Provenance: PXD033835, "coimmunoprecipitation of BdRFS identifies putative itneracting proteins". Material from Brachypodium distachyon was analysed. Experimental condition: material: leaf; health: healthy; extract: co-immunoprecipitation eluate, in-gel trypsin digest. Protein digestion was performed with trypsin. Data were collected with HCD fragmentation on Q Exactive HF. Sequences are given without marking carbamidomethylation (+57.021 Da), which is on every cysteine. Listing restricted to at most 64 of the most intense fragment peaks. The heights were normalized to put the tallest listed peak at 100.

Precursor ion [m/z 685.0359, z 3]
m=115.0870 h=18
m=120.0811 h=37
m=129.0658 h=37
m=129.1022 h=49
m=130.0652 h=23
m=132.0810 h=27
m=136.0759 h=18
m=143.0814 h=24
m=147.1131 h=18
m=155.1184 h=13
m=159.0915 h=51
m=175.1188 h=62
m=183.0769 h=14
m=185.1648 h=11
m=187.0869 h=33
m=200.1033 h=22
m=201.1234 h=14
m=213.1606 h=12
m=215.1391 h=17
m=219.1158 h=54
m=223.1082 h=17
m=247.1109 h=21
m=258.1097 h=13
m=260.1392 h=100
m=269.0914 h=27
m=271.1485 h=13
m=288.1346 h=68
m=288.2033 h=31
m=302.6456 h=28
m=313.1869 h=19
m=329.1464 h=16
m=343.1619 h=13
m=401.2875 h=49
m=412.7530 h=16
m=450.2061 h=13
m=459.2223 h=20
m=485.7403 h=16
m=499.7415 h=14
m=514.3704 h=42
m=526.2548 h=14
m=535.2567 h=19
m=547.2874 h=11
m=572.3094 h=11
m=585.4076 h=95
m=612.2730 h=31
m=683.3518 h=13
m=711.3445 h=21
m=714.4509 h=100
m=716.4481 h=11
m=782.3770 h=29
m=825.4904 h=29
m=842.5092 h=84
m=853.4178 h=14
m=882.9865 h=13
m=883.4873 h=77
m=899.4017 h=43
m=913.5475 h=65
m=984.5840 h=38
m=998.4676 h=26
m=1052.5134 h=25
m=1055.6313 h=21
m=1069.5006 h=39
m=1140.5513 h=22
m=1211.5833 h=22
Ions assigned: internal AA-CO = 115.0870 | internal AA = 143.0814 | imm(W) = 159.0915 | y1 = 175.1188 | internal AQ = 200.1033 | internal QE = 258.1097 | a2 = 260.1392 | b2 = 288.1346 | y2 = 288.2033 | internal VAAA = 313.1869 | internal AQE = 329.1464 | y3 = 401.2875 | y7-H2O++ = 412.7530 | b8++ = 450.2061 | b9++ = 499.7415 | y4 = 514.3704 | b10-H2O++ = 526.2548 | b10++ = 535.2567 | y5 = 585.4076 | y6 = 714.4509 | y7-NH3 = 825.4904 | y7 = 842.5092 | y17++ = 883.4873 | b8 = 899.4017 | y8 = 913.5475 | y9 = 984.5840 | b9 = 998.4676 | y10 = 1055.6313 | b10 = 1069.5006 | b11 = 1140.5513 | b12 = 1211.5833
Suggested sequence: TWGGRPEN[Deamidated]VAAAQEALLLR
Confidence: 95%
Chemical formula: C90H145N27O28
Calculated mass: 2052.0752 Da
Precursor error: +5.2 ppm
Explained intensity: 64%
Cleavages seen: 12 of 18
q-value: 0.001
Source protein: Fructose-bisphosphate aldolase (LOC100836194, I1IN47)
Location: 338-356
Residues whose order the peaks leave open: T1-W2, G3-N8